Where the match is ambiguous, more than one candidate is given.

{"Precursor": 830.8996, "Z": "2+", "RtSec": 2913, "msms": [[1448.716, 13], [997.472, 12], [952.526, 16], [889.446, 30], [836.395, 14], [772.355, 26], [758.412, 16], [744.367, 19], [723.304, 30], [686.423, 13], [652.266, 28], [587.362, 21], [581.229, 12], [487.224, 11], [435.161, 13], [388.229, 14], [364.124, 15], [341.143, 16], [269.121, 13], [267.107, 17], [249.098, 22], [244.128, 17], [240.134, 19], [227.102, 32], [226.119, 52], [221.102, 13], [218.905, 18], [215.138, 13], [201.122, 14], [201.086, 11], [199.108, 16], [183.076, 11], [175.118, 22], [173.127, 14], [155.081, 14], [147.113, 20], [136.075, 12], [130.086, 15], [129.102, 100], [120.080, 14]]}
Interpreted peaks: y(1)-H2O (129.102), y(8) (889.446), b(7) (772.355), y(1) (147.113), a(7) (744.367), y(1)-NH3 (130.086), b(9) (997.472), b(4) (487.224)
Leading candidate: KGWDEGVPQMSLGEK [70%] or anything else [30%]

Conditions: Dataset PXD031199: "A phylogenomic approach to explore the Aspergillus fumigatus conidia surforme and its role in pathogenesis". Conditions of this sample: material: conidial surface peptides (trypsin shaving); medium: potato dextrose agar. Proteolytic enzyme: trypsin. For these measurements the instrument was Q Exactive HF.